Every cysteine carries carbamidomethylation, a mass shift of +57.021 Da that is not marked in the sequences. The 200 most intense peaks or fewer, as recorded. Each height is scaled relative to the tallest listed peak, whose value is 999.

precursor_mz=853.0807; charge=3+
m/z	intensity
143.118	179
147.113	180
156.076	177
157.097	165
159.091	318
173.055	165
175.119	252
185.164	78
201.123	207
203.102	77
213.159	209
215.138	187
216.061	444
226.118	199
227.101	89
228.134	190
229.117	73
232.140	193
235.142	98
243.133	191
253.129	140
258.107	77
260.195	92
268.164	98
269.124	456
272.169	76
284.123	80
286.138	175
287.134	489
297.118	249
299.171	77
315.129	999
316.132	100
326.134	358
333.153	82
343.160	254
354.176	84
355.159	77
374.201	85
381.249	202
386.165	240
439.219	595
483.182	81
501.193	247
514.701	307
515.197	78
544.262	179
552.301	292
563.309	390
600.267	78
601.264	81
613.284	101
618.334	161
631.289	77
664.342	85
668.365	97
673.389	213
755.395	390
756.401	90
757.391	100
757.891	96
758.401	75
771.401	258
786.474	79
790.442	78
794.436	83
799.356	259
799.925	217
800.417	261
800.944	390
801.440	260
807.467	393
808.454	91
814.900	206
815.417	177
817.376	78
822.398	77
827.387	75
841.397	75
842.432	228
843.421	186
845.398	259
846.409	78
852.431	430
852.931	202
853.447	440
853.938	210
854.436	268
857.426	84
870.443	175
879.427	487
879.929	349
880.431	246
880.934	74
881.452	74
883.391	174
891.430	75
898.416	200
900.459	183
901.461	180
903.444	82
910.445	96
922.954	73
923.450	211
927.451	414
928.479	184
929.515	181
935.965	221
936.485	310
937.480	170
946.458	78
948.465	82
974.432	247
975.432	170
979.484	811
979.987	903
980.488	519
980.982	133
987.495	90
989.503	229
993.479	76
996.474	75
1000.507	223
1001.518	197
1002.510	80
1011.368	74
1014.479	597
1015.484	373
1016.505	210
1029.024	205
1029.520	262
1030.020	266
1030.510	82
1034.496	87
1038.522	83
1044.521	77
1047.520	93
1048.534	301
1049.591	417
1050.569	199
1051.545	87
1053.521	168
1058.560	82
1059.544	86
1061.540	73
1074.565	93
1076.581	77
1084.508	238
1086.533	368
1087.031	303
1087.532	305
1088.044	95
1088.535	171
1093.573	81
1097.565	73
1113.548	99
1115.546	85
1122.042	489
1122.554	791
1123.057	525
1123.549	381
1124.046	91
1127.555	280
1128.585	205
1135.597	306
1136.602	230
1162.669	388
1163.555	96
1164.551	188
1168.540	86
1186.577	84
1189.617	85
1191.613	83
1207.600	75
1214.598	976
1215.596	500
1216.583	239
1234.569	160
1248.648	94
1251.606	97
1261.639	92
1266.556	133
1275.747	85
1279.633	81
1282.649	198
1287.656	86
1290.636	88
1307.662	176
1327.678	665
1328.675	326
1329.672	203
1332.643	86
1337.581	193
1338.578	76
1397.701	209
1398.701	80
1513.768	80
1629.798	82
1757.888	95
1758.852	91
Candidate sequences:
1) (carb)-DGVADVSIEDSVISLSGDHCIIGR - 0.99
Chemical formula: C105H173N31O41S; Matched intensity: 39%; Species: Homo sapiens; Observed mass: 2556.220 Da
Explained peaks:
175.12  y1 +R
232.14  y2 +G
618.33  y5 +CII
755.40  y6 +H
927.45  y8 +GD
1014.48  y9 +S
1127.56  y10 +L
1214.60  y11 +S
1327.68  y12 +I
664.34  y12 2+
1513.77  y14 +SV
757.39  y14 2+
814.90  y15 2+ +D
879.43  y16 2+ +E
935.97  y17 2+ +I
979.48  y18 2+ +S
1029.02  y19 2+ +V
1086.53  y20 2+ +D
1122.04  y21 2+ +A
216.06  b2 +(carb)-DG
315.13  b3 +V
386.17  b4 +A
501.19  b5 +D
600.27  b6 +V
1163.56  b22 2+
996.47  y9-H2O
1113.55  y21-NH3 2+
297.12  b3-H2O
483.18  b5-H2O
287.13  a3
228.13  int. GVA
286.14  int. VAD
343.16  int. GVAD
316.13  b3 M+1
756.40  y6 M+1
757.89  y14 2+ M+1
879.93  y16 2+ M+1
880.43  y16 2+ M+2
880.93  y16 2+ M+3
979.99  y18 2+ M+1
980.49  y18 2+ M+2
980.98  y18 2+ M+3
1015.48  y9 M+1
1029.52  y19 2+ M+1
1030.02  y19 2+ M+2
1087.03  y20 2+ M+1
1087.53  y20 2+ M+2
1215.60  y11 M+1
1328.68  y12 M+1
1329.67  y12 M+2

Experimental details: Species of origin: Homo sapiens. Sample conditions: strain: NB4; material: cells; medium: RPMI-1640; method: label-free nanoLC-MS/MS, Q Exactive, Top10 HCD. Proteins were proteolysed with trypsin. Fragmentation = HCD.